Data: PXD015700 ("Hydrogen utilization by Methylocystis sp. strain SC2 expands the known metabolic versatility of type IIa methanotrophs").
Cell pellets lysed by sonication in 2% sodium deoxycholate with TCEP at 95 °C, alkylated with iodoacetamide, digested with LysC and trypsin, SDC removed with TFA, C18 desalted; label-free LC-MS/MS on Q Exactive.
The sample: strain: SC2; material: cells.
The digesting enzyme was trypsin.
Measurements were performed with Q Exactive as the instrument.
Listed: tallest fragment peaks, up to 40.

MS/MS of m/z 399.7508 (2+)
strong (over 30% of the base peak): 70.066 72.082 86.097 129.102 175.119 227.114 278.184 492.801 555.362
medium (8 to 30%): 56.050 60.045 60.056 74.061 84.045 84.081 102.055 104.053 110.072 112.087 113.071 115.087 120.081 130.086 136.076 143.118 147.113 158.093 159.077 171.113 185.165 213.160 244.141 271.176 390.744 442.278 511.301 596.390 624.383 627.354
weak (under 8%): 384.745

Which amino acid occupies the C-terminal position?
It is arginine (R).

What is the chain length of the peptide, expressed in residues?
Number of residues: 7.

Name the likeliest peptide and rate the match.
SRPAVIR [0.85]

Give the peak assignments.
a1 (60.045), immonium P (70.066), immonium V (72.082), immonium L/I (86.097), immonium R-NH3 (112.087), internal AV-CO (143.118), y1-NH3 (158.093), internal AV (171.113), y1 (175.119), internal VI-CO (185.165), internal VI (213.160), b2-NH3 (227.114), b2 (244.141), y2-NH3 (271.176), y5²⁺ (278.184), parent-H2O²⁺ (390.744), b5 (511.301), y5 (555.362), a6 (596.390), b6 (624.383)

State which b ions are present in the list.
b2, b5 and b6.

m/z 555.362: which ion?
The peak at m/z 555.362 is y5: the last 5 residues (PAVIR), charge 1+.